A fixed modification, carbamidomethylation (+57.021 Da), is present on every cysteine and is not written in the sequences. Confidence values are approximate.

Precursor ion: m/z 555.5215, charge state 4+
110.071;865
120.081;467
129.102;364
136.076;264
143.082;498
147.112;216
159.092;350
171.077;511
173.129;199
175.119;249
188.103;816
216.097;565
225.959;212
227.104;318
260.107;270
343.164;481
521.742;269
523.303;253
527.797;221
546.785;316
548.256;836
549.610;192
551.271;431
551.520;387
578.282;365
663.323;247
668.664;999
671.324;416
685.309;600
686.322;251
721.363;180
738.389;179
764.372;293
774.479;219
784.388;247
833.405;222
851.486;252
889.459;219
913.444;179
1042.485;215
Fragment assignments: 175.119 (y_1 +R) | 548.256 (y_5) | 685.309 (y_6 +H) | 343.164 (y_6++) | 784.388 (y_7 +V) | 913.444 (y_8 +E) | 1042.485 (y_9 +E) | 521.742 (y_9++) | 578.282 (y_10++ +L) | 671.324 (y_11++ +W) | 764.372 (y_13++ +SV) | 889.459 (y_15++ +LH) | 668.664 (y_17+++ +PE) | 216.097 (b_2 +NT) | 188.103 (a_2) | 551.271 (p-NH3++++) | 227.104 (internal PE) | 260.107 (internal GMA) | 110.071 (imm. H) | 159.092 (imm. W) | 551.520 (p-NH3++++ 13C)
Match: NTPELHSVWLEEVHGMANR (near certain)
Theoretical neutral mass: 2218.0589 Da | Error: -0.9 ppm | Cleavage: one end was not made by the enzyme

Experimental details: The analysed material came from Scophthalmus maximus. The sample was digested using trypsin. Acquisition details: instrument Q Exactive HF, fragmentation HCD.